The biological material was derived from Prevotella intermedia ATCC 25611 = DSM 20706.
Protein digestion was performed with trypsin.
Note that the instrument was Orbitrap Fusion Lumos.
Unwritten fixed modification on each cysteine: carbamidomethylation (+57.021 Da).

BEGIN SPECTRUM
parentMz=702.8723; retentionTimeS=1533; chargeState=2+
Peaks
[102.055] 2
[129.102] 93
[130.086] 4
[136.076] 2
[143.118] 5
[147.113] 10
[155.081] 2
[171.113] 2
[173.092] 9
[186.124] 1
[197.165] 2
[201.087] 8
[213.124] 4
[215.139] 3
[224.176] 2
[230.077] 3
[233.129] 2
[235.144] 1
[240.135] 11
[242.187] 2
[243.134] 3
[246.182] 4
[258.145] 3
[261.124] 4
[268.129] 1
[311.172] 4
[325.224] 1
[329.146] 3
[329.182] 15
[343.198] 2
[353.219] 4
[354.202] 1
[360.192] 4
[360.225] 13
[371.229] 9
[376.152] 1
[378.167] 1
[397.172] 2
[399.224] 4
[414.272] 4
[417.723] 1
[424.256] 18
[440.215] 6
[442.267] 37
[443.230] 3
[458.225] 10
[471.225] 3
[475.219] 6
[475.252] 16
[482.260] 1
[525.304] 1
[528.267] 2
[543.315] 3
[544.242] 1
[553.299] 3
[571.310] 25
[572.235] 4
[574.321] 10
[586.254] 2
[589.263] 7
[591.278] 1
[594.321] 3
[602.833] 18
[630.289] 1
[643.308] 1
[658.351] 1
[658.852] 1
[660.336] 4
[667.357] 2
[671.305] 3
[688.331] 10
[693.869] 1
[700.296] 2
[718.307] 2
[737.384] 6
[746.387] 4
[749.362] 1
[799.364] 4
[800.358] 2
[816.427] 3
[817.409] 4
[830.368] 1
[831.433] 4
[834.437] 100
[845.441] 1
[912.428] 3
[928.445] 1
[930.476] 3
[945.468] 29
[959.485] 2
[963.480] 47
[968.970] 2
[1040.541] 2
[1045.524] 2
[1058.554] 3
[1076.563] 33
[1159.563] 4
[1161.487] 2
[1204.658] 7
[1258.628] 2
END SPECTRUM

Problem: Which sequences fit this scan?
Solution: AEKIEPYVDNVK - confident, 99%

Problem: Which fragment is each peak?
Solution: 102.055 is imm E, 129.102 is y_1-H2O, 130.086 is y_1-NH3, 136.076 is imm Y, 147.113 is y_1, 173.092 is a_2, 201.087 is b_2, 215.139 is int. IE-CO, 230.077 is int. DN, 233.129 is int. PY-CO, 240.135 is int. EK-H2O, 242.187 is int. KI, 243.134 is int. IE, 246.182 is y_2, 258.145 is int. EK, 261.124 is int. PY, 311.172 is b_3-H2O, 329.146 is int. VDN, 329.182 is b_3, 343.198 is y_3-NH3, 353.219 is int. EKI-H2O, 360.192 is y_6-H2O²⁺, 360.225 is y_3, 371.229 is int. EKI, 378.167 is int. YVD, 414.272 is a_4, 417.723 is y_7²⁺, 424.256 is b_4-H2O, 442.267 is b_4, 458.225 is y_4-NH3, 475.219 is int. PYVD, 475.252 is y_4, 543.315 is a_5, 553.299 is b_5-H2O, 571.310 is b_5, 574.321 is y_5, 589.263 is int. PYVDN, 594.321 is y_10-NH3²⁺, 602.833 is y_10²⁺, 658.351 is y_11-H2O²⁺, 658.852 is y_11-H2O²⁺ isotope, 667.357 is y_11²⁺, 688.331 is int. PYVDNV, 693.869 is precursor-H2O²⁺, 737.384 is y_6, 816.427 is y_7-H2O, 817.409 is y_7-NH3, 831.433 is b_7, 834.437 is y_7, 945.468 is y_8-H2O, 963.480 is y_8, 1045.524 is b_9, 1058.554 is y_9-H2O, 1076.563 is y_9, 1159.563 is b_10, 1204.658 is y_10, 1258.628 is b_11